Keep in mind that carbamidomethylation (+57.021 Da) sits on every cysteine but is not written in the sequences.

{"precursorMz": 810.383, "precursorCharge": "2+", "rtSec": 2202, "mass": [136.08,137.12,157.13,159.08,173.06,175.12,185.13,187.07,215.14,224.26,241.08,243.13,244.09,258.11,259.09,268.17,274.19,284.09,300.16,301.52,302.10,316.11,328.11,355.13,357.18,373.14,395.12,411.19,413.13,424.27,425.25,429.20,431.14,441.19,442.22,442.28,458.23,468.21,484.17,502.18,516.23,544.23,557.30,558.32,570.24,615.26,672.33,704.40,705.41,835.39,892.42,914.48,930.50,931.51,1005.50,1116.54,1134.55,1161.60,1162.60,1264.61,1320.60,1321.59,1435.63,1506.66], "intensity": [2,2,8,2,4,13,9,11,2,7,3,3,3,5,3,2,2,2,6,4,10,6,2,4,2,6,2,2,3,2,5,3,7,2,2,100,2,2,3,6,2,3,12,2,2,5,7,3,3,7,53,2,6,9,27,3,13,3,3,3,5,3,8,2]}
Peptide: IADGEELGYDDPAVR 99%
Modified residues: none | Formula: C69H106N18O27 | Calculated mass: 1618.7475 Da | Share of listed intensity explained: 81% | Cleavages seen: 13 of 14 | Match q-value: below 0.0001 | From protein: biotin carboxylase (OGH68_23045, A0ABY6IAS3) | Protein positions: 314-328 | Order not shown by the fragments: P12-A13
Peak assignments:
136.08  imm(Y)
157.13  a(2)
159.08  int. AD-CO
173.06  int. DG
175.12  y(1)
185.13  b(2)
187.07  int. AD
215.14  int. EL-CO
241.08  int. EE-H2O
243.13  int. EL
244.09  int. ADG
259.09  int. EE
268.17  int. PAV
274.19  y(2)
284.09  int. DGE-H2O
300.16  b(3)
302.10  int. DGE
316.11  int. GEE
328.11  int. DDP
357.18  b(4)
373.14  int. ADGE
424.27  y(4)-H2O
425.25  y(4)-NH3
429.20  int. GEEL
431.14  int. DGEE
442.28  y(4)
468.21  b(5)-H2O
557.30  y(5)
615.26  b(6)
672.33  y(6)
835.39  y(7)
892.42  y(8)
1005.50  y(9)
1116.54  y(10)-H2O
1134.55  y(10)
1320.60  y(12)
1435.63  y(13)
1506.66  y(14)

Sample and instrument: Species of origin: Streptomyces peucetius subsp. caesius. Enzyme used for proteolysis: trypsin. The fragmentation method was HCD, and the measurements were made on Q Exactive HF.